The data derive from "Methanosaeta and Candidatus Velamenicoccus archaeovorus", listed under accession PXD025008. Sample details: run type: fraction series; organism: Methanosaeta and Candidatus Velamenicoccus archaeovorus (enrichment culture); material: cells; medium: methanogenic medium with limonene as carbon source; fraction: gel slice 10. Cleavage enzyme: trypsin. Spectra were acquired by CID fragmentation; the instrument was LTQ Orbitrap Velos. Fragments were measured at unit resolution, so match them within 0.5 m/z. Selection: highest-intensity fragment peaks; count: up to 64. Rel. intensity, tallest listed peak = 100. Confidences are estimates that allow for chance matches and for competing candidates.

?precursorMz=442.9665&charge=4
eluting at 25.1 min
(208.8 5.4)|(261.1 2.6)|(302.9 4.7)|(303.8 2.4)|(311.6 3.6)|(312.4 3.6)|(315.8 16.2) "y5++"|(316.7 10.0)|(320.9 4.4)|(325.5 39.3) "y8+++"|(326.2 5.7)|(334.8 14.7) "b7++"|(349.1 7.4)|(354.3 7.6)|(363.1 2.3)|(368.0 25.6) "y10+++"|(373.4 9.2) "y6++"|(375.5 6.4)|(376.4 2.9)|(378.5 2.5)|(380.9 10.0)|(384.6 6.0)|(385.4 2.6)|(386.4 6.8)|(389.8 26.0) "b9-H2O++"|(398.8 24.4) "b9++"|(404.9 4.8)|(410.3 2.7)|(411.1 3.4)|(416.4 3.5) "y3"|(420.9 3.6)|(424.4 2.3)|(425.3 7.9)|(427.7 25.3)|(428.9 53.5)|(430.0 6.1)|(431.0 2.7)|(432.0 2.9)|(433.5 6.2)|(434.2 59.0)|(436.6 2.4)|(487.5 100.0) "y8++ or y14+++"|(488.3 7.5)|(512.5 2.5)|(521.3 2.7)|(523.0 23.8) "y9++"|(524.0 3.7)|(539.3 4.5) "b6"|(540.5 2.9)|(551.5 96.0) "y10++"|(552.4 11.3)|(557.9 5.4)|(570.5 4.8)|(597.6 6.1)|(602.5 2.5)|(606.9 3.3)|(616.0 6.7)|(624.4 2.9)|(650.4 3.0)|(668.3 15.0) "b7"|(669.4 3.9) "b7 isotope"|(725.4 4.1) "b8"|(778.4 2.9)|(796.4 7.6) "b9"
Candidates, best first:
* GDHAGTEGAVEDVDIKR: 99%
Modifications: none
Calculated mass: 1767.8388 Da
Precursor mass error: -1.1 ppm
Share of listed intensity explained: 54%
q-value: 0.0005
Neutral mass: 1767.837 Da